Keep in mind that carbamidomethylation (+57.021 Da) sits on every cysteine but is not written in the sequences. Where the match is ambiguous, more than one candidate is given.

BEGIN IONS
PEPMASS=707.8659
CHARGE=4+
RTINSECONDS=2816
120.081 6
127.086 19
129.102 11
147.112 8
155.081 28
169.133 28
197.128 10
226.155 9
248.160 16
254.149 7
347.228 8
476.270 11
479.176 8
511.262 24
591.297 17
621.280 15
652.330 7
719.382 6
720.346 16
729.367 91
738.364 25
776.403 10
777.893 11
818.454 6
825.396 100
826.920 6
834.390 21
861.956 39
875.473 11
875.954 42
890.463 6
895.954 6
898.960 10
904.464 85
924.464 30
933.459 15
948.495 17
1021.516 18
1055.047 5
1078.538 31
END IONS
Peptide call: KGFCQVNVVDRPGPPVGPVSFDEVTK
Probability: 0.99
Modifications: only the fixed ones; Calculated mass: 2827.4327 Da; Mass error: +0.6 ppm; Species: Homo sapiens; Neutral mass: 2827.434 Da
Fragment ions:
immonium F 120.081
PG-CO internal 127.086
y1-H2O 129.102
y1 147.112
PG internal 155.081
PV-CO internal 169.133
PV internal 197.128
y2 248.160
PVG internal 254.149
y3 347.228
y4 476.270
SFDE internal 479.176
y9 2+ 511.262
y5 591.297
b5 621.280
b11 2+ 652.330
b6 720.346
b13 2+ 729.367
y6 738.364
b14 2+ 777.893
y7 825.396
b7 834.390
b16 2+ 875.954
b17-NH3 2+ 895.954
y17 2+ 898.960
b17 2+ 904.464
y8 924.464
b8 933.459
y18 2+ 948.495
y9 1021.516
y20 2+ 1055.047
y10 1078.538

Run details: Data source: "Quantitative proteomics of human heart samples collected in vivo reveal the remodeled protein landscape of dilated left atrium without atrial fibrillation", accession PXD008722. Sample: Homo sapiens. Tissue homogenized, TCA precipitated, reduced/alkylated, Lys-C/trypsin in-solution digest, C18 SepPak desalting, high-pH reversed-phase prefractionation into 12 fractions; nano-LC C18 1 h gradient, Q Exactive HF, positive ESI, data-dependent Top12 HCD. Sample conditions: material: right atrium biopsy; clinical group: mitral valve regurgitation; fraction: 12. Digestion was done with trypsin. Acquired with HCD fragmentation.